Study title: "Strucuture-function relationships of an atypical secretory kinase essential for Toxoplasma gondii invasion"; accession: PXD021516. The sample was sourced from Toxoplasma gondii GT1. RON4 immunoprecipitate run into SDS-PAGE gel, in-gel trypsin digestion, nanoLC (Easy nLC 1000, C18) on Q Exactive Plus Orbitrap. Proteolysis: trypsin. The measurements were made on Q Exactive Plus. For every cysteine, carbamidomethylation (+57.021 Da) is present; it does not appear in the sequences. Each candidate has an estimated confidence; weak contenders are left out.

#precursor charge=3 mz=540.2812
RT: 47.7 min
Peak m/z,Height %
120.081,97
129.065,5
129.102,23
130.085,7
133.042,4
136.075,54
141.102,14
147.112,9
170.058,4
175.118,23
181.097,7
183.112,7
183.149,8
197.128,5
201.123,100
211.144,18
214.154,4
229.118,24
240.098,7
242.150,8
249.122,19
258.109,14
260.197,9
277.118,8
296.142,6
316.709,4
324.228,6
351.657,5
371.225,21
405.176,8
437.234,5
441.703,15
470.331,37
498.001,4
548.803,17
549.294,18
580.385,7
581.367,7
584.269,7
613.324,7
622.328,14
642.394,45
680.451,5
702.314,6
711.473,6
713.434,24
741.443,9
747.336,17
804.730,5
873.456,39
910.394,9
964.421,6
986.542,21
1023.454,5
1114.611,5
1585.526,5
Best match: DLFEQLCAPLKER
Match confidence: 99%
Mods: only the fixed ones
Chemical formula: C71H115N19O22S
Calculated mass: 1617.8185 Da
Precursor error: +2.0 ppm
Explained intensity: 62%
Backbone bonds with an ion: 8 of 12
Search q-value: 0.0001
From protein: Tetratricopeptide repeat-containing protein (TGGT1_294898, S7VXI5)
Position in protein: 431-443
Residues the ladder does not order: D1-L2, P9-E12
Peak assignments: 175.118 (y1); 642.394 (y5); 713.434 (y6); 873.456 (y7); 437.234 (y7^2); 986.542 (y8); 1114.611 (y9); 622.328 (y10^2); 229.118 (b2); 548.803 (y9-H2O^2); 549.294 (y9-NH3^2); 613.324 (y10-H2O^2); 201.123 (a2); 183.149 (internal PL-CO); 211.144 (internal PL); 214.154 (internal QL-CO); 240.098 (internal EQ-H2O); 242.150 (internal QL); 249.122 (internal FE-CO); 258.109 (internal EQ); 277.118 (internal FE); 405.176 (internal FEQ); 120.081 (Imm-F); 133.042 (Imm-C(cam))